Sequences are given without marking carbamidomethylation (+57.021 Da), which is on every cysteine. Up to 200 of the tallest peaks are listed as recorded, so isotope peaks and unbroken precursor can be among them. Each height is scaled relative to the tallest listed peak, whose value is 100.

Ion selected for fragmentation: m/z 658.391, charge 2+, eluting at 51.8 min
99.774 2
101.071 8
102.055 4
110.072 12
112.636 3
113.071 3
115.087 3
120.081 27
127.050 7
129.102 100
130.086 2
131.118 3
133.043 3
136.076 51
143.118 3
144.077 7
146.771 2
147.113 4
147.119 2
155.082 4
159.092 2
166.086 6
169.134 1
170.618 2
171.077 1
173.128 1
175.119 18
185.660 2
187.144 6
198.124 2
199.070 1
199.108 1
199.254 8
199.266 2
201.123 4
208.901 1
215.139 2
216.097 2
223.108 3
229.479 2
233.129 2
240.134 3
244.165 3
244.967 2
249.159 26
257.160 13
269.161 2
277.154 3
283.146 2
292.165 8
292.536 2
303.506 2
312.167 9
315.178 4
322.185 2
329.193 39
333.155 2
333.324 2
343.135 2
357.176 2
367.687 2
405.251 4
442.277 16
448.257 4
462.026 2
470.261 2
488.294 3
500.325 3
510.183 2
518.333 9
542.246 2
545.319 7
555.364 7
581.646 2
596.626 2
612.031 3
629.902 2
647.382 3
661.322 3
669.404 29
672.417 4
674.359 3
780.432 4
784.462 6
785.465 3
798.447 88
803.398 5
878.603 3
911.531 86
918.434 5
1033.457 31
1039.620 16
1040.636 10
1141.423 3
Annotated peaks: [(102.055, "imm. E"), (136.076, "imm. Y"), (155.082, "PG internal"), (175.119, "y1"), (249.159, "a2"), (277.154, "b2"), (292.165, "YK internal"), (312.167, "y3-NH3"), (329.193, "y3"), (357.176, "IEN internal"), (405.251, "b3"), (442.277, "y4"), (470.261, "IENL internal"), (500.325, "b4-H2O"), (518.333, "b4"), (555.364, "y5"), (647.382, "b5"), (669.404, "y6"), (780.432, "y7-H2O"), (798.447, "y7"), (911.531, "y8"), (1039.620, "y9")]
Plausible peptides:
  LYKIENLLPGR: 99%
Mods: none; Elemental formula: C61H102N16O16; Monoisotopic mass: 1314.7660 Da; Share of listed intensity explained: 52%; Precursor neutral mass: 1314.767 Da; Order not shown by the fragments: L1-Y2, P9-G10

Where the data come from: The sample originates from Schistosoma mansoni. Recorded for this sample: material: esophageal fragment; time: adult, 45 days after mouse infection. Enzyme used for proteolysis: trypsin.